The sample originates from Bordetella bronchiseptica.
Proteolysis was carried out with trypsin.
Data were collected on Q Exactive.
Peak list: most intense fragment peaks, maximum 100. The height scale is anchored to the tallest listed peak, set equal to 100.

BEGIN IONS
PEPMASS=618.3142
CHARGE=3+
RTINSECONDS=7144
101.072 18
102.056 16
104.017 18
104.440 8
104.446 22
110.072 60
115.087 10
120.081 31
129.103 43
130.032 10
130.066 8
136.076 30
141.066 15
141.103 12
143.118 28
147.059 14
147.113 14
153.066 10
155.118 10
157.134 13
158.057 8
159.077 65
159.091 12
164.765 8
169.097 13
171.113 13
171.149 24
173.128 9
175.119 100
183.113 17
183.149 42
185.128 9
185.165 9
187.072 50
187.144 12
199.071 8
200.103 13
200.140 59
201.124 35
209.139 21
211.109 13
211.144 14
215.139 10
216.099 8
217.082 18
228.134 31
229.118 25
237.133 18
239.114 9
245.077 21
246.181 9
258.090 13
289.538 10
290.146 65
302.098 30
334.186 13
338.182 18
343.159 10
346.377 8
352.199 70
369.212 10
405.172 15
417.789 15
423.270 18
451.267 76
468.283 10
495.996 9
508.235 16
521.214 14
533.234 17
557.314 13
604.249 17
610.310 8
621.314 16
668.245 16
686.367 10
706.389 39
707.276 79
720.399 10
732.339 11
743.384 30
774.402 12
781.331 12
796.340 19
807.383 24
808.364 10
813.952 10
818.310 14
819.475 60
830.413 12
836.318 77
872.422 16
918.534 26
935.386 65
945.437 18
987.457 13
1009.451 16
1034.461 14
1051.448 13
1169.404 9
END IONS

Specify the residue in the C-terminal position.
R, that is, arginine.

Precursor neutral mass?
1851.921 Da; that is (m/z − 1.00728) times 3.

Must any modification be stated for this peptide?
Yes. The peptide carries the following: propionamide on C12.

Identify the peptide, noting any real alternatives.
ITHVPTGLVVEC(pam)QDDR
Assignment confidence: 0.90

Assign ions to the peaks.
175.119 [y1] | 290.146 [y2] | 405.172 [y3] | 533.234 [y4] | 707.276 [y5] | 836.318 [y6] | 935.386 [y7] | 1034.461 [y8] | 215.139 [b2] | 352.199 [b3] | 451.267 [b4] | 706.389 [b7] | 819.475 [b8] | 918.534 [b9] | 818.310 [y6-H2O] | 334.186 [b3-H2O] | 187.144 [a2] | 423.270 [a4] | 338.182 [internal-THV] | 369.212 [internal-PTGL] | 468.283 [internal-PTGLV] | 101.072 [immonium Q] | 102.056 [immonium E] | 110.072 [immonium H]

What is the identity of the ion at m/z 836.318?
That peak, m/z 836.318, is y6: the last 6 residues (ECQDDR), charge 1+.

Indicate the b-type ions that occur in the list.
b2, b3, b4, b7, b8 and b9.

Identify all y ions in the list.
y1, y2, y3, y4, y5, y6, y7 and y8.